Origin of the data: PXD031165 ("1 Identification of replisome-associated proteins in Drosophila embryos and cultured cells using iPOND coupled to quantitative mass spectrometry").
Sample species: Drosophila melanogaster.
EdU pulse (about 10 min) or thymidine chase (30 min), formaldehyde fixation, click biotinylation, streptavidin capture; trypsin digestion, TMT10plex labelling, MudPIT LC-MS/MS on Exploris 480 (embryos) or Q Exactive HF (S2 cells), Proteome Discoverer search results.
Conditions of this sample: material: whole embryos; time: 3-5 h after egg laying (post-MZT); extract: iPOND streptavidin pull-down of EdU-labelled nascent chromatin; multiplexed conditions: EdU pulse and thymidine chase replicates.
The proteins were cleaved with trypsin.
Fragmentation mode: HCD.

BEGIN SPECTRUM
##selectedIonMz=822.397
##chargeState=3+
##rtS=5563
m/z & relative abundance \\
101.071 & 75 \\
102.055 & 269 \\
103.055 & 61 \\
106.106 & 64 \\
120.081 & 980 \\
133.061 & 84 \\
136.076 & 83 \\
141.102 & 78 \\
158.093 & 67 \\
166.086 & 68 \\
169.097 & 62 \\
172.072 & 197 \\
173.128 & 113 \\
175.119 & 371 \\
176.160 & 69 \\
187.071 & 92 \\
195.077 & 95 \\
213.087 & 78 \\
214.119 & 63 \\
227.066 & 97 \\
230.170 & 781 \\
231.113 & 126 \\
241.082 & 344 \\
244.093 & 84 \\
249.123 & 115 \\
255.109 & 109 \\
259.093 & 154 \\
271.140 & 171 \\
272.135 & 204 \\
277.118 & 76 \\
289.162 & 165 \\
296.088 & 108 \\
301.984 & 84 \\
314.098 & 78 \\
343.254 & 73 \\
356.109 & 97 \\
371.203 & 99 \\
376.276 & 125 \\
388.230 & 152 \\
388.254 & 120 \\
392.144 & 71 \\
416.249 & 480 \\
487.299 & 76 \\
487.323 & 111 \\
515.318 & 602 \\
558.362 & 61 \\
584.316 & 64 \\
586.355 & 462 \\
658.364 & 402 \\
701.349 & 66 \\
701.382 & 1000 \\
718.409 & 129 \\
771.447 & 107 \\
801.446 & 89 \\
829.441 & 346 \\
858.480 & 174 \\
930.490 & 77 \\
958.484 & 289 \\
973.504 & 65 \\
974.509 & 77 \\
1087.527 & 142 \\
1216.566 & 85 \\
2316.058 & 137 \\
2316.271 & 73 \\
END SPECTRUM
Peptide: [TMT6plex]-WVADQEEEFEDSLGNVVNR 0.99
Molecular formula: C104[13C]4H162N27[15N]O38
Calculated mass: 2464.1709 Da
Explained intensity: 81%
Backbone bonds with an ion: 16 of 18
Protein match: Splicing factor 3A subunit 3 (noi, O46106)
Location: 473-491
Protein's organism: Drosophila melanogaster
Measured neutral mass: 2464.169 Da
Matched peaks: {"b4": 701.382, "Imm-F": 120.081, "tag ion": 230.170, "b2": 515.318, "b1": 416.249, "b3": 586.355, "y6": 658.364, "y1": 175.119, "b5": 829.441, "int(EE-H2O)": 241.082, "b6": 958.484, "Imm-E": 102.055, "y2-NH3": 272.135, "int(GN)": 172.072, "y8": 858.480, "int(GNV)": 271.140, "y2": 289.162, "int(EE)": 259.093, "y3": 388.230, "b7": 1087.527, "a1": 388.254, "int(EF-CO)": 249.123, "a2": 487.323, "y7": 771.447, "y3-NH3": 371.203, "int(AD)": 187.071, "a5": 801.446, "b8": 1216.566, "int(DQ)": 244.093, "a6": 930.490, "y9 M+1": 974.509, "int(EF)": 277.118, "y4": 487.299, "Imm-Q": 101.071, "int(FED)": 392.144, "y1-NH3": 158.093, "y9": 973.504, "y5-NH3": 584.316, "int(NV)": 214.119, "a3": 558.362}